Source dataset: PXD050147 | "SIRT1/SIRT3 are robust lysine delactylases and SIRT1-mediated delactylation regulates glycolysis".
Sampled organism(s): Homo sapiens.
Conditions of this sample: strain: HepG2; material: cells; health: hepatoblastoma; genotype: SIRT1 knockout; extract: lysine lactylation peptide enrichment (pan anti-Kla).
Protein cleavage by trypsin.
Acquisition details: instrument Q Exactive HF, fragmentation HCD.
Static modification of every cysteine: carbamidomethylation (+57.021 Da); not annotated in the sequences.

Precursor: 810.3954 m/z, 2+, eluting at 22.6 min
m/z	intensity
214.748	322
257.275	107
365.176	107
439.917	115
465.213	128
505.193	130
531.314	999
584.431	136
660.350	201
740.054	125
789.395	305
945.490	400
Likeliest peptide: GISSSNEGVEEPSK(+72.02)K - long shot, 30%; alternatively GISSSNEGVEEPSKK(+72.02) - long shot, 10%; alternatively another sequence or form - toss-up, 60%
Too few site-determining ions to place the modification firmly.
Precursor neutral mass: 1618.776 Da
Fragment assignments under the best match: 531.314 (y4), 660.350 (y5), 789.395 (y6), 945.490 (y8)